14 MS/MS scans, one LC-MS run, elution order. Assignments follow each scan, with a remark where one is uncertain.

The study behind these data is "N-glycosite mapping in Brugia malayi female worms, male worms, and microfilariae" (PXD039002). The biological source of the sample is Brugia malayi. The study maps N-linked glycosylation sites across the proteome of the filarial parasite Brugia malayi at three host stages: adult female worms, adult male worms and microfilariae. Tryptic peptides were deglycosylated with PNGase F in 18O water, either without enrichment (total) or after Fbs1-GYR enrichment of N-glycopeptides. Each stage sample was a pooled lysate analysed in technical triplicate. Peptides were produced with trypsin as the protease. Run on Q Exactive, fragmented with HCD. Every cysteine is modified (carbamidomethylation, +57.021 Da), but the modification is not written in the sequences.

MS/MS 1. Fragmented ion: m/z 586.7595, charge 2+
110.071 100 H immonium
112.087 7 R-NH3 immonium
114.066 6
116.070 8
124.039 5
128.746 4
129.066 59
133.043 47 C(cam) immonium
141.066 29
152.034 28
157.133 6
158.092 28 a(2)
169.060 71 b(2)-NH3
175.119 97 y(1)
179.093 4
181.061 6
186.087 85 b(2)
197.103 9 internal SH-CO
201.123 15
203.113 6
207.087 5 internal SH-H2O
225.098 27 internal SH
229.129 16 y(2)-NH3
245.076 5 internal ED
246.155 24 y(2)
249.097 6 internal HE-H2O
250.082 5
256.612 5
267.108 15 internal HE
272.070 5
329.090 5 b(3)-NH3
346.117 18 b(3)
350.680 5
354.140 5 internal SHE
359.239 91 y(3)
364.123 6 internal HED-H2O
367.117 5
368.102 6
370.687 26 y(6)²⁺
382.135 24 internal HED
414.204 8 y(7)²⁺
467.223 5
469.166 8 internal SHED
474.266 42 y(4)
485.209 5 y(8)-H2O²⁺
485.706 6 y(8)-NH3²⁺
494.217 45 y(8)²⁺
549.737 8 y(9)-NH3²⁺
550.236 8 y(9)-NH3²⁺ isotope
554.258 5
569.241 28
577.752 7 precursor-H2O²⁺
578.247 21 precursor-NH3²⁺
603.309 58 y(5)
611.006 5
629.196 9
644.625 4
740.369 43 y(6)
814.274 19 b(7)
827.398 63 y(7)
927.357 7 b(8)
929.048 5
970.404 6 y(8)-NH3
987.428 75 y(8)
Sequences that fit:
1. GQCSHEDIAR | 0.99
Measured neutral mass: 1171.504 Da

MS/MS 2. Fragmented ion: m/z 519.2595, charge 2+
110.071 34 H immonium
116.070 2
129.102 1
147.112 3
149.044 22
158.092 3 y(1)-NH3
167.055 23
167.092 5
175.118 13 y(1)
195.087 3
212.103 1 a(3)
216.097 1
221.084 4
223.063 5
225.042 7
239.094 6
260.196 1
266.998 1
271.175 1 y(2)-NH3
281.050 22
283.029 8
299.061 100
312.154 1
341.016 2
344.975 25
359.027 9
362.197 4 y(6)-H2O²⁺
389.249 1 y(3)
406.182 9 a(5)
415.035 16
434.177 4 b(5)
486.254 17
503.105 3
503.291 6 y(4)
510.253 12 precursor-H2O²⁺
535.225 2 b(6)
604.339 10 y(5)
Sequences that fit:
1. [-17.0265]-QGAGHTNTLR | 0.90
Measured neutral mass: 1036.504 Da

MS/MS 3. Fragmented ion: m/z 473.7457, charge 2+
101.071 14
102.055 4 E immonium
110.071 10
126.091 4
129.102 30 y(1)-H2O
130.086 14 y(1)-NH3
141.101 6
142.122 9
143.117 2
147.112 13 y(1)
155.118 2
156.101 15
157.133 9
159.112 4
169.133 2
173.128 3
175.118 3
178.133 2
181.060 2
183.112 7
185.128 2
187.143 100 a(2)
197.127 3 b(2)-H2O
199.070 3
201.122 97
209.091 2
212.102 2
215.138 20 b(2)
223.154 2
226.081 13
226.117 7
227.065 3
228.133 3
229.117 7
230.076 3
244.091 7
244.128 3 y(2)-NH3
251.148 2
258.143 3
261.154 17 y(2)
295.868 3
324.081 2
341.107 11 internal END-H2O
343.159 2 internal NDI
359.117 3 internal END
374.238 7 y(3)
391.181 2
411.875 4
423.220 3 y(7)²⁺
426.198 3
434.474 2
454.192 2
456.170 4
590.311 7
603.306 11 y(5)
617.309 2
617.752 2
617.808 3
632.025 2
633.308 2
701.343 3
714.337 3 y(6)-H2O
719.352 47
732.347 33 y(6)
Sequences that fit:
1. TLENDINK | 0.99
Measured neutral mass: 945.477 Da

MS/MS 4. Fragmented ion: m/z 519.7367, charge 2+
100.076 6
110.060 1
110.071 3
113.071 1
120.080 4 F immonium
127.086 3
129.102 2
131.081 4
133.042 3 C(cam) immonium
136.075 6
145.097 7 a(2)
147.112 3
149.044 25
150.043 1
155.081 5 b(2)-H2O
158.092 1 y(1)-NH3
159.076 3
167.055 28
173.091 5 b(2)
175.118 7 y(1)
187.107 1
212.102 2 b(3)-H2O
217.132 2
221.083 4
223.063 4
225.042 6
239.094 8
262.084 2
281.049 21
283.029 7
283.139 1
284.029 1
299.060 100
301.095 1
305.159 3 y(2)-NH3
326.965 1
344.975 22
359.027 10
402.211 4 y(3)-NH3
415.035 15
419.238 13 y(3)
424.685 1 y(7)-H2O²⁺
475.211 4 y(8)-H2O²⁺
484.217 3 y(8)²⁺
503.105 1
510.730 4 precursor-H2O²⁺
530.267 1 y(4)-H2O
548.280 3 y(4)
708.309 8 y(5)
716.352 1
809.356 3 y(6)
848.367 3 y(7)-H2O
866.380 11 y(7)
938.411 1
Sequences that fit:
1. ATGTCEPFR | 0.99
Measured neutral mass: 1037.459 Da

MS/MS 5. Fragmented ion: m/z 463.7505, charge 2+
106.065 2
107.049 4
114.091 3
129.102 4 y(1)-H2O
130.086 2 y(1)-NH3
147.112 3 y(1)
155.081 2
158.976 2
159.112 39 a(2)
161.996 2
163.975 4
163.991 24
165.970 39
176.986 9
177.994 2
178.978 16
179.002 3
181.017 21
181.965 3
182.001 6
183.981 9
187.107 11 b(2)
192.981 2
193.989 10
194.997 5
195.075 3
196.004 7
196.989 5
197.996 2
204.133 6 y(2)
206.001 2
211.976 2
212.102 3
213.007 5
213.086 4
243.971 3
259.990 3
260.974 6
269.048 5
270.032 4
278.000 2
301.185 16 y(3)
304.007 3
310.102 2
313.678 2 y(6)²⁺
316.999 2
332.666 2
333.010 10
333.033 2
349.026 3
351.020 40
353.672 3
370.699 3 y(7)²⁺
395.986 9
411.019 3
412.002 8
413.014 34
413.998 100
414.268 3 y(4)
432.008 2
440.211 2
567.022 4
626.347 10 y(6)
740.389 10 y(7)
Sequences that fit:
1. SVNPDLPGK | 0.99
Measured neutral mass: 925.486 Da

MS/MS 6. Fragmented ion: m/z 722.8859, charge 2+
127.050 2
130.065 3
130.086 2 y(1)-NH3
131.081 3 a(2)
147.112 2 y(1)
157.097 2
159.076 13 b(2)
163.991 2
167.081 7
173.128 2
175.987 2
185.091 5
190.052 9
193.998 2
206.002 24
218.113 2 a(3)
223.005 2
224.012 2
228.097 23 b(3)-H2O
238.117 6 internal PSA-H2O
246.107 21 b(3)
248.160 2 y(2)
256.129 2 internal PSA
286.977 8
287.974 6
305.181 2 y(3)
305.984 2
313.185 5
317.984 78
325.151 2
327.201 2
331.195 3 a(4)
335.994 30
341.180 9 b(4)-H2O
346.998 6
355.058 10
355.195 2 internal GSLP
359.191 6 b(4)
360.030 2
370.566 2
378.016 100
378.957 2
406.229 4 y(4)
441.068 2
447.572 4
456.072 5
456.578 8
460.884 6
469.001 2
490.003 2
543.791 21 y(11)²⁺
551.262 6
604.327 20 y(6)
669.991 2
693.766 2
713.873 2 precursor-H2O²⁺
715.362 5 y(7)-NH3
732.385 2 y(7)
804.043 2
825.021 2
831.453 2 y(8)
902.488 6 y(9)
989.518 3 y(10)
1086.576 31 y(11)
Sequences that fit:
1. TGSLPSAVQPTTGTK | 0.99
Measured neutral mass: 1443.757 Da

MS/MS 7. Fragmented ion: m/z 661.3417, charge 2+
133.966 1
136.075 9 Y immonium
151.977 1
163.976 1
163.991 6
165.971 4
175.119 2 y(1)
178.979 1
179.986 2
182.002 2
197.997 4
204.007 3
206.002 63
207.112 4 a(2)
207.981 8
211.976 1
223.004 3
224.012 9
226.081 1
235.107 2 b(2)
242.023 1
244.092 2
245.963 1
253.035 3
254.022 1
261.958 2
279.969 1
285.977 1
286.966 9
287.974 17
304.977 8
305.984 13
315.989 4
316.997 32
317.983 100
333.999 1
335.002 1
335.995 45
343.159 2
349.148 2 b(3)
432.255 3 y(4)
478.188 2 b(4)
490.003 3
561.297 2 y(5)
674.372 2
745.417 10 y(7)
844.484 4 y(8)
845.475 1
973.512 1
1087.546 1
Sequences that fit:
1. YANEVAIEGSIR | 0.90
Measured neutral mass: 1320.669 Da

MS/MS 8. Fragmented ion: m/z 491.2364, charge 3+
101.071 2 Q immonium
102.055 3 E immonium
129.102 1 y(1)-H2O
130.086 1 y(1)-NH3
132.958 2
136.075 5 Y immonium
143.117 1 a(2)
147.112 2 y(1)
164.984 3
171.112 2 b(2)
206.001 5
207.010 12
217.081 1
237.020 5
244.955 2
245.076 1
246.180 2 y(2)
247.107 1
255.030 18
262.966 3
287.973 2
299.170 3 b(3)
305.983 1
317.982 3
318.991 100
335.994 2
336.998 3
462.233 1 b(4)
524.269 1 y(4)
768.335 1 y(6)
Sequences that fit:
1. VAQYLEDEYDVK | 0.90
Measured neutral mass: 1470.687 Da

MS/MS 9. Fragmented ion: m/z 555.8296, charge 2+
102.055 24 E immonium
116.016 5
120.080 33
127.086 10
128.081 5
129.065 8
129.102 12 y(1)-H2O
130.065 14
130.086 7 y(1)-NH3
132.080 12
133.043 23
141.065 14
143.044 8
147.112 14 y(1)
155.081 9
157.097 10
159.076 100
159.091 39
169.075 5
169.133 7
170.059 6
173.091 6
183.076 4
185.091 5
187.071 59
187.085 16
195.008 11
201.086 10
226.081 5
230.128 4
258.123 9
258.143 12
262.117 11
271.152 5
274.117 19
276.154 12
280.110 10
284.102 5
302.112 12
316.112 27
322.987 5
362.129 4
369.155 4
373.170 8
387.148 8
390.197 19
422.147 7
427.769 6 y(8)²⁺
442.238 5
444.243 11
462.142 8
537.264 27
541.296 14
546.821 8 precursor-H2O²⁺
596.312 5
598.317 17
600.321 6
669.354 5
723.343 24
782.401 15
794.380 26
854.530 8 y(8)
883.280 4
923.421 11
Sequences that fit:
1. QQPVVGELLK | 0.60
Measured neutral mass: 1109.645 Da

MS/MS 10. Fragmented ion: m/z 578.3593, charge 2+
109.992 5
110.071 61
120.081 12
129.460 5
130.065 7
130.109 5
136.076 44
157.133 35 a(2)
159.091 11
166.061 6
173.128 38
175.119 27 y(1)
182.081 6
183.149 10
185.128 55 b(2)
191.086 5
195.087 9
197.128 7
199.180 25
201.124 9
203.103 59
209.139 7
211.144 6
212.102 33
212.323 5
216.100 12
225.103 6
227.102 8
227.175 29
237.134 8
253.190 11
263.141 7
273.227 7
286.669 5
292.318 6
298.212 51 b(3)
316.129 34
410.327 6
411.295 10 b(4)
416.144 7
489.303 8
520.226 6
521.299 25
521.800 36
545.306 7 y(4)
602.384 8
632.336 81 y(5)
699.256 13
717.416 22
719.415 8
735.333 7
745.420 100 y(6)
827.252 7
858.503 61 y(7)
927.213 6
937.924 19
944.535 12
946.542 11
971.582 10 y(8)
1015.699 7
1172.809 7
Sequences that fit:
1. LAILISQIER | 0.99
Measured neutral mass: 1154.704 Da

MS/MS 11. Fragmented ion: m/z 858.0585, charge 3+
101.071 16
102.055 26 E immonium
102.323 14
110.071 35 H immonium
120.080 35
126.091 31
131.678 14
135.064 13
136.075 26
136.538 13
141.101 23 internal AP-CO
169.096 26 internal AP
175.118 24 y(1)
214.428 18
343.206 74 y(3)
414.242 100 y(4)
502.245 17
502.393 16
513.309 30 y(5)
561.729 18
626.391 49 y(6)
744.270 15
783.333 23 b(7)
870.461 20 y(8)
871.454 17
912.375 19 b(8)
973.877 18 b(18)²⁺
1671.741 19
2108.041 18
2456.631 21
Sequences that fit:
1. TCDHVGIEGDEGSTMLEDIVAPAR | 0.90
Measured neutral mass: 2571.154 Da

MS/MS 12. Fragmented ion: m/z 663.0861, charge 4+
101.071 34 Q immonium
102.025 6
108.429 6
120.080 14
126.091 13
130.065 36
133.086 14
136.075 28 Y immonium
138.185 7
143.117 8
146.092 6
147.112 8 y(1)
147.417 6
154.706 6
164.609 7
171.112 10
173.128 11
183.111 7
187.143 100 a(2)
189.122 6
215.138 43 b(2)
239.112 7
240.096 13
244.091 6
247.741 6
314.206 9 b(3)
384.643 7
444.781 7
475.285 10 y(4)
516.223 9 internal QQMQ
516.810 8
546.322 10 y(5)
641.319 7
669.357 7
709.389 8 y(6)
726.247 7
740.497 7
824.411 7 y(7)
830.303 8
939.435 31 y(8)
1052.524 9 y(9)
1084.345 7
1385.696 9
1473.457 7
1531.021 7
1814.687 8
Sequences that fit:
1. TIVLDGNLQQMQQQLDDYATNLK | 0.90
Measured neutral mass: 2648.315 Da

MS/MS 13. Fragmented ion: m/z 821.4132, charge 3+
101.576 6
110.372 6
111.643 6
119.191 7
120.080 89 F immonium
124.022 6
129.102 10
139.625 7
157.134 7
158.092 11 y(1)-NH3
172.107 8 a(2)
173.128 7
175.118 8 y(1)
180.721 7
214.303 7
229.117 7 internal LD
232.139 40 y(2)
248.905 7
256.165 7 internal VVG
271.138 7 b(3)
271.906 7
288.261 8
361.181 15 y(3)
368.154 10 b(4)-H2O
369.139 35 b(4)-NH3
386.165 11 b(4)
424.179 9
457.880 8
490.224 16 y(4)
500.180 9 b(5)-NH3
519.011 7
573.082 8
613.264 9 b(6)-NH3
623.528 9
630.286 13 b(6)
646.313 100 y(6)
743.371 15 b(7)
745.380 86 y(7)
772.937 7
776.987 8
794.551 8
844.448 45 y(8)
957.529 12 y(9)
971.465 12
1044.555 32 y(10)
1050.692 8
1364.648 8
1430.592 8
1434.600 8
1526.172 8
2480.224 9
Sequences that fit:
1. QAADMILLDDNFASIVVGVEEGR | 0.99
Measured neutral mass: 2461.218 Da

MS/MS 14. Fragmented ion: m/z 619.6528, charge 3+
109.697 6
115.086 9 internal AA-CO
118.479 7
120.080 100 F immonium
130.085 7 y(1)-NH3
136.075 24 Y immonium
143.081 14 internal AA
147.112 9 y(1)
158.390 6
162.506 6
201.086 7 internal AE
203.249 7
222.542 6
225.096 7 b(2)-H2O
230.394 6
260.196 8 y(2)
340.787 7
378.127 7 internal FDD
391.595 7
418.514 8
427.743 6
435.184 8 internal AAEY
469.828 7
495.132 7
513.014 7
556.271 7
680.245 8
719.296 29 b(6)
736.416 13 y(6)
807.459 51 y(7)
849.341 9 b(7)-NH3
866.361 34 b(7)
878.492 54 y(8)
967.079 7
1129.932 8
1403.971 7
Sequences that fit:
1. QNVFDDFIAAAEYLIK | 0.90
Measured neutral mass: 1855.937 Da